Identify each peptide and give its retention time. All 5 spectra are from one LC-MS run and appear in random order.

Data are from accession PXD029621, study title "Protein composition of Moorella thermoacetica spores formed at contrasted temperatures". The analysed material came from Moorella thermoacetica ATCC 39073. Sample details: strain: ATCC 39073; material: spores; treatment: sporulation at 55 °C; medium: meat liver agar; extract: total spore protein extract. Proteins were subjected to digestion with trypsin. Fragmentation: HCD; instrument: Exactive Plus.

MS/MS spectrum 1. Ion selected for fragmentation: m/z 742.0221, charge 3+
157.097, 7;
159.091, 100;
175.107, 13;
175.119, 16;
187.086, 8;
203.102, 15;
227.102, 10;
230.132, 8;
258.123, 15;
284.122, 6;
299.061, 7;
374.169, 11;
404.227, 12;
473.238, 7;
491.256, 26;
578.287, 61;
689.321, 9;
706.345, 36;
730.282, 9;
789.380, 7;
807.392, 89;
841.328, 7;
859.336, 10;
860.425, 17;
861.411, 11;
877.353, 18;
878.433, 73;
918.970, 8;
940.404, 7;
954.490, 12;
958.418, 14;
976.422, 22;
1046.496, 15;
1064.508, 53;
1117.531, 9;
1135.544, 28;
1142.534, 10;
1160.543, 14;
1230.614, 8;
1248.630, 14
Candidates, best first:
* TTDEGPEFVLAWATQSSTQR, probability 99%
Explained peaks:
157.097, 7 [unknown];
159.091, 100 [imm W];
175.107, 13 [a2];
175.119, 16 [y1];
187.086, 8 [unknown];
203.102, 15 [b2];
227.102, 10 [internal PE];
230.132, 8 [unknown];
258.123, 15 [internal AW];
284.122, 6 [internal EGP];
299.061, 7 [unknown];
374.169, 11 [internal PEF];
404.227, 12 [y3];
473.238, 7 [internal PEFV];
491.256, 26 [y4];
578.287, 61 [y5];
689.321, 9 [y6-NH3];
706.345, 36 [y6];
730.282, 9 [b7];
789.380, 7 [y7-H2O];
807.392, 89 [y7];
841.328, 7 [unknown];
859.336, 10 [b8-H2O];
860.425, 17 [y8-H2O];
861.411, 11 [y8-NH3];
877.353, 18 [b8];
878.433, 73 [y8];
918.970, 8 [unknown];
940.404, 7 [unknown];
954.490, 12 [unknown];
958.418, 14 [b9-H2O];
976.422, 22 [b9];
1046.496, 15 [y9-H2O];
1064.508, 53 [y9];
1117.531, 9 [y10-H2O];
1135.544, 28 [y10];
1142.534, 10 [b11-H2O];
1160.543, 14 [b11];
1230.614, 8 [y11-H2O];
1248.630, 14 [y11]
Retention time: 75.3 min

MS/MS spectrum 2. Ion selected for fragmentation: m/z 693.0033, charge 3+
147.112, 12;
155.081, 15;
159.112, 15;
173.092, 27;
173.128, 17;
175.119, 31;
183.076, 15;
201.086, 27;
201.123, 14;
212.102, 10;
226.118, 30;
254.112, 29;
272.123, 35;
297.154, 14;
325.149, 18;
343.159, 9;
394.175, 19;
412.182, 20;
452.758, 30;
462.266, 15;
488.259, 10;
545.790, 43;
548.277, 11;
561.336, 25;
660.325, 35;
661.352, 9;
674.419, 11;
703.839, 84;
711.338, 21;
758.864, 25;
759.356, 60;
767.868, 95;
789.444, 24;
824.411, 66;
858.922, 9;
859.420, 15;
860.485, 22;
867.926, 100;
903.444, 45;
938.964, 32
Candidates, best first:
* EAAASIQSGGDADRFLAGQGR, probability 90%
Explained peaks:
147.112, 12 [unknown];
155.081, 15 [unknown];
159.112, 15 [unknown];
173.092, 27 [a2];
173.128, 17 [internal SI-CO];
175.119, 31 [y1];
183.076, 15 [b2-H2O];
201.086, 27 [b2];
201.123, 14 [internal SI];
212.102, 10 [unknown];
226.118, 30 [unknown];
254.112, 29 [b3-H2O];
272.123, 35 [b3];
297.154, 14 [unknown];
325.149, 18 [b4-H2O];
343.159, 9 [b4];
394.175, 19 [unknown];
412.182, 20 [b5-H2O];
452.758, 30 [y8++];
462.266, 15 [unknown];
488.259, 10 [y5];
545.790, 43 [y10++];
548.277, 11 [unknown];
561.336, 25 [unknown];
660.325, 35 [y13++];
661.352, 9 [unknown];
674.419, 11 [unknown];
703.839, 84 [y14++];
711.338, 21 [unknown];
758.864, 25 [y15-H2O++];
759.356, 60 [y15-NH3++];
767.868, 95 [y15++];
789.444, 24 [unknown];
824.411, 66 [y16++];
858.922, 9 [y17-H2O++];
859.420, 15 [y17-H2O++ M+1];
860.485, 22 [unknown];
867.926, 100 [y17++];
903.444, 45 [y18++];
938.964, 32 [y19++]
Retention time: 41.4 min

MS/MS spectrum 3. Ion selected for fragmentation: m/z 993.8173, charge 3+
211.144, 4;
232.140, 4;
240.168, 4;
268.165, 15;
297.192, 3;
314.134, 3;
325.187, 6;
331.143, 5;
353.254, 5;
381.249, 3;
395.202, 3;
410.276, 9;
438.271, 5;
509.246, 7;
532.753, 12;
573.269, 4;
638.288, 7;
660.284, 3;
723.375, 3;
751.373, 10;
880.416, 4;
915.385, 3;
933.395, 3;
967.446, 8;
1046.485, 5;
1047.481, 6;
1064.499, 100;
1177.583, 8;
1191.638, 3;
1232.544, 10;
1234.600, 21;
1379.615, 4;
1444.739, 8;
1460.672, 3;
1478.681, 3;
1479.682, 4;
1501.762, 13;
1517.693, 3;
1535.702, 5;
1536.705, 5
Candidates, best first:
* LGC[+57.0215]LETGDSLADFVGPLGLPSEIENYGR, probability 99%
Explained peaks:
211.144, 4 [internal PL];
232.140, 4 [y2];
240.168, 4 [unknown];
268.165, 15 [internal GPL];
297.192, 3 [unknown];
314.134, 3 [internal PSE];
325.187, 6 [internal GPLG];
331.143, 5 [b3];
353.254, 5 [unknown];
381.249, 3 [internal PLGL];
395.202, 3 [y3];
410.276, 9 [unknown];
438.271, 5 [unknown];
509.246, 7 [y4];
532.753, 12 [y9++];
573.269, 4 [b5];
638.288, 7 [y5];
660.284, 3 [unknown];
723.375, 3 [unknown];
751.373, 10 [y6];
880.416, 4 [y7];
915.385, 3 [b9-H2O];
933.395, 3 [b9];
967.446, 8 [y8];
1046.485, 5 [b10];
1047.481, 6 [y9-NH3];
1064.499, 100 [y9];
1177.583, 8 [y10];
1191.638, 3 [unknown];
1232.544, 10 [b12];
1234.600, 21 [y11];
1379.615, 4 [b13];
1444.739, 8 [y13];
1460.672, 3 [b14-H2O];
1478.681, 3 [b14];
1479.682, 4 [b14 M+1];
1501.762, 13 [y14];
1517.693, 3 [b15-H2O];
1535.702, 5 [b15];
1536.705, 5 [b15 M+1]
Retention time: 83.4 min

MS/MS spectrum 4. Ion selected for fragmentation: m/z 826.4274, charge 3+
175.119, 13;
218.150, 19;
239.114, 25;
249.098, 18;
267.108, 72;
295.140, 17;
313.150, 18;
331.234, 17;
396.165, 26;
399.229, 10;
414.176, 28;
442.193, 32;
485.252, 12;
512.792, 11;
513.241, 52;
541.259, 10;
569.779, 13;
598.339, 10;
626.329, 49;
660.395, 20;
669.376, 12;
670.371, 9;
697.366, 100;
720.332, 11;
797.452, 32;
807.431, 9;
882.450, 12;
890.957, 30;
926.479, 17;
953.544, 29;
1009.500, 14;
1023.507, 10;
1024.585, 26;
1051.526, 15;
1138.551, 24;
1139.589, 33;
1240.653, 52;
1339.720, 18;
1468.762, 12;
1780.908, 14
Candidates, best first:
* HEFVIAPSQEVTDAGVHTLDIAK, probability 99%
Explained peaks:
175.119, 13 [unknown];
218.150, 19 [y2];
239.114, 25 [a2];
249.098, 18 [b2-H2O];
267.108, 72 [b2];
295.140, 17 [internal PSQ-H2O];
313.150, 18 [internal PSQ];
331.234, 17 [y3];
396.165, 26 [b3-H2O];
399.229, 10 [y7++];
414.176, 28 [b3];
442.193, 32 [internal PSQE];
485.252, 12 [a4];
512.792, 11 [y10++];
513.241, 52 [b4];
541.259, 10 [internal PSQEV];
569.779, 13 [b10++];
598.339, 10 [unknown];
626.329, 49 [b5];
660.395, 20 [y6];
669.376, 12 [a6];
670.371, 9 [unknown];
697.366, 100 [b6];
720.332, 11 [unknown];
797.452, 32 [y7];
807.431, 9 [unknown];
882.450, 12 [y17-NH3++];
890.957, 30 [y17++];
926.479, 17 [y18++];
953.544, 29 [y9];
1009.500, 14 [b9];
1023.507, 10 [unknown];
1024.585, 26 [y10];
1051.526, 15 [unknown];
1138.551, 24 [b10];
1139.589, 33 [unknown];
1240.653, 52 [y12];
1339.720, 18 [y13];
1468.762, 12 [y14];
1780.908, 14 [y17]
Retention time: 55.0 min

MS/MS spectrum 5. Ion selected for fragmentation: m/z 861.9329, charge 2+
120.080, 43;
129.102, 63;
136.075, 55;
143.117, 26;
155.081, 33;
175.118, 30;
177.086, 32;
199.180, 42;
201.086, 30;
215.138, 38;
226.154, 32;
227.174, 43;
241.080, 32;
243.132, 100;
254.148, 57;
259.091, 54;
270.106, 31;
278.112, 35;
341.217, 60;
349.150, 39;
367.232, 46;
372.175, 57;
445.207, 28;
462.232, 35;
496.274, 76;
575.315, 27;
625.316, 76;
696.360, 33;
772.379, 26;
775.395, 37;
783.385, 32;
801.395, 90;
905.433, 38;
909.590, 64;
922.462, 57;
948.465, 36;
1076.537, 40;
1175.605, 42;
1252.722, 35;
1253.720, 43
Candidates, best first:
* ILNYAAEFPGVLEEAS, probability 99%
Explained peaks:
120.080, 43 [imm F];
129.102, 63 [unknown];
136.075, 55 [imm Y];
143.117, 26 [unknown];
155.081, 33 [unknown];
175.118, 30 [unknown];
177.086, 32 [y2];
199.180, 42 [a2];
201.086, 30 [unknown];
215.138, 38 [unknown];
226.154, 32 [unknown];
227.174, 43 [b2];
241.080, 32 [unknown];
243.132, 100 [unknown];
254.148, 57 [internal PGV];
259.091, 54 [unknown];
270.106, 31 [unknown];
278.112, 35 [unknown];
341.217, 60 [b3];
349.150, 39 [internal NYA];
367.232, 46 [internal PGVL];
372.175, 57 [internal LEE];
445.207, 28 [internal AEFP];
462.232, 35 [internal LNYA];
496.274, 76 [internal PGVLE];
575.315, 27 [b5];
625.316, 76 [internal PGVLEE];
696.360, 33 [unknown];
772.379, 26 [unknown];
775.395, 37 [b7];
783.385, 32 [y8-H2O];
801.395, 90 [y8];
905.433, 38 [b8-NH3];
909.590, 64 [unknown];
922.462, 57 [b8];
948.465, 36 [y9];
1076.537, 40 [b10];
1175.605, 42 [b11];
1252.722, 35 [unknown];
1253.720, 43 [unknown]
Retention time: 76.7 min